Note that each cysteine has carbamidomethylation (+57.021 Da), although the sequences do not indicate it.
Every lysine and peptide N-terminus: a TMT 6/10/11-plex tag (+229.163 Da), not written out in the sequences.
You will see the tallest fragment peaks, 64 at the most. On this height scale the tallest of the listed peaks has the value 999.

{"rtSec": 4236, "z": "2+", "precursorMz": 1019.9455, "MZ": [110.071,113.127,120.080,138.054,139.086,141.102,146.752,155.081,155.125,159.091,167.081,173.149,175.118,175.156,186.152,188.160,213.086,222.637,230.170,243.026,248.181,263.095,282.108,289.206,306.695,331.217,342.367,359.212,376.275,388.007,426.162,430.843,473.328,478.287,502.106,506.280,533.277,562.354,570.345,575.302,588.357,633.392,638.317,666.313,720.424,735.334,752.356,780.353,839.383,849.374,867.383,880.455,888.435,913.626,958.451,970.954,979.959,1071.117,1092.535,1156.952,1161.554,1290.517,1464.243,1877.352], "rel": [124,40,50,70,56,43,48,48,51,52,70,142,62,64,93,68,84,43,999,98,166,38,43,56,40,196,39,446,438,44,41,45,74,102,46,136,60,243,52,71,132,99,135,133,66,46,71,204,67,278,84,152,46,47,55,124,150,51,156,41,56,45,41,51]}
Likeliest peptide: EFCNS(ph)PDCSAWK (99%)
Mods: phosphorylation on S5
Calculated mass: 2037.8731 Da
Error: +1.6 ppm
Backbone bonds with an ion: 10 of 11
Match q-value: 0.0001
Protein: Nuclear envelope integral membrane protein 1 (NEMP1, O14524)
Protein positions: 364-375
Species: Homo sapiens
Measured neutral mass: 2037.876 Da
Marked peaks: 120.080 -> imm(F) | 159.091 -> imm(W) | 213.086 -> internal PD | 230.170 -> cleaved tag | 331.217 -> a1 | 359.212 -> b1 | 376.275 -> y1 | 478.287 -> a2 | 506.280 -> b2 | 562.354 -> y2 | 633.392 -> y3 | 638.317 -> a3 | 666.313 -> b3 | 720.424 -> y4 | 752.356 -> a4 | 780.353 -> b4 | 849.374 -> b5-H3PO4 | 880.455 -> y5 | 970.954 -> precursor-H3PO4^2+ | 1092.535 -> y7 | 1161.554 -> y8-H3PO4

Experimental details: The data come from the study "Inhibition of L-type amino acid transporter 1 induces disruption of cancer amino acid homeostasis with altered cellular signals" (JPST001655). Sample species: Homo sapiens. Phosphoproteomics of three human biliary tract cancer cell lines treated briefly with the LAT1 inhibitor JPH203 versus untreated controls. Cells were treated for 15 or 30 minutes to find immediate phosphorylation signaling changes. Sample conditions: material: biliary tract cancer cells; strain: KKU-100; time: 15 min; extract: Fe(III)-IMAC phosphopeptide enrichment. The protein sample was treated with trypsin for digestion. Measurements were performed with Q Exactive as the instrument.